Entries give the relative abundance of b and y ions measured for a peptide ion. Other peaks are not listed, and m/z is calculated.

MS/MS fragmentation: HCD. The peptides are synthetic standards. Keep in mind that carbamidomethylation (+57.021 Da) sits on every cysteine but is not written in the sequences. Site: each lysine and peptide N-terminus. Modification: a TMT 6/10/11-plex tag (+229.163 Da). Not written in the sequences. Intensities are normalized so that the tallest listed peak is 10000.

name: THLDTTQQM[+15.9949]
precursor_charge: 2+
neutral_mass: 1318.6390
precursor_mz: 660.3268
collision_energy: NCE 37
mz_values: [166.0532,294.1118,331.2179,348.6975,399.2214,449.7452,468.2768,513.7745,581.3608,696.3878,797.4355,898.4832,1026.5417]
intensity_values: [6299,800,2000,6699,2400,1000,7500,1700,4399,10000,3601,3799,4199]
ion: ["y1","y2","b1","b4^2+","b5^2+","b6^2+","b2","b7^2+","b3","b4","b5","b6","b7"]

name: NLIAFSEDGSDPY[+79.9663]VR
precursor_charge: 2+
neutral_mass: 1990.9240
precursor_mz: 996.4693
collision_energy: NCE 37
mz_values: [175.1190,274.1874,344.2131,457.2972,570.3813,614.2698,641.4184,729.2968,788.4868,873.3502,875.5188,988.3772,1004.5614,1119.5884,1204.4518,1351.5203,1378.6688,1422.5574,1535.6414]
intensity_values: [1500,200,2700,3301,2400,10000,1801,100,800,1100,300,200,200,500,100,100,800,300,100]
ion: ["y1","y2","b1","b2","b3","y4","b4","y5","b5","y7","b6","y8","b7","b8","y10","y11","b11","y12","y13"]

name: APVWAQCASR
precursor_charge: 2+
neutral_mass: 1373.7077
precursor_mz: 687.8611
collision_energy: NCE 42
mz_values: [175.1190,262.1510,301.2073,398.2601,493.2188,497.3285,621.2773,683.4078,692.3145,754.4449,878.3937,882.5035,977.4622,1074.5149]
intensity_values: [10000,1100,9102,1400,1200,4800,1200,3401,2000,2100,2000,700,900,5098]
ion: ["y1","y2","b1","b2","y4","b3","y5","b4","y6","b5","y7","b6","y8","y9"]

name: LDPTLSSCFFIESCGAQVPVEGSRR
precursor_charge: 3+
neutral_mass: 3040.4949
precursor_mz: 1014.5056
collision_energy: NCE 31
mz_values: [175.1190,343.2543,400.7223,450.2565,458.2812,475.2736,656.3817,658.3304,701.8464,766.3677,769.4657,800.4373,856.4977,899.5057,943.5298,1093.5095,1103.5604,1137.0255,1193.5675,1250.6288,1292.6178,1350.1312,1397.6973,1402.6855,1434.1989,1510.7814,1639.8239]
intensity_values: [500,900,500,200,5698,900,300,200,1500,300,800,500,400,200,300,300,600,400,200,900,10000,1100,800,200,500,600,400]
ion: ["y1","b1","y7^2+","y8^2+","b2","y4","b4","y12^2+","y13^2+","y14^2+","b5","y7","b6","y8","b7","y19^2+","b8","y20^2+","y21^2+","b9","y23^2+","y24^2+","b10","y13","b24^2+","b11","b12"]